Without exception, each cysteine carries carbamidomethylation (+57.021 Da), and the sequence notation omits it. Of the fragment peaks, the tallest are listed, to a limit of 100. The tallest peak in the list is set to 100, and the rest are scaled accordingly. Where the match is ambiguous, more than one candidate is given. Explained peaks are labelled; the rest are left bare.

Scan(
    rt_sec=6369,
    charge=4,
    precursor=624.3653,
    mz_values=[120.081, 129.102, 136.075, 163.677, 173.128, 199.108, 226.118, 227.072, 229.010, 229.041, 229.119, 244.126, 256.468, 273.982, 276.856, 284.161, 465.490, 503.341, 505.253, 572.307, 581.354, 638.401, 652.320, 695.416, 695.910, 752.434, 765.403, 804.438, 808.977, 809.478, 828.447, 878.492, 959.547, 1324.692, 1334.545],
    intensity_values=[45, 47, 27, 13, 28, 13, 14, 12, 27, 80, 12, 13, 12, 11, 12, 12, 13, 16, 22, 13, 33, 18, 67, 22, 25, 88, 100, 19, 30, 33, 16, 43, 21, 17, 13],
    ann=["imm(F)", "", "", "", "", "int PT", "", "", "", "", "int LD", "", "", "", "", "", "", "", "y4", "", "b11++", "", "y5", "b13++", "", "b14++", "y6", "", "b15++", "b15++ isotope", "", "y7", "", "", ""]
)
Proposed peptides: {"KINRLPTPIAGLDNIILFLRGC": 0.90}
PTMs: only the fixed ones; Calculated monoisotopic mass: 2493.4254 Da; Precursor error: +2.7 ppm; Cleavages seen: 7 of 21; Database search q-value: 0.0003; Observed mass: 2493.432 Da

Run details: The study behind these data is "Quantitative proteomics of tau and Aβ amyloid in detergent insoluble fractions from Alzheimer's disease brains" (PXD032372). Species sampled: Homo sapiens. The protease here was Lys-N. The spectra come from Orbitrap Eclipse, and fragmentation was by HCD.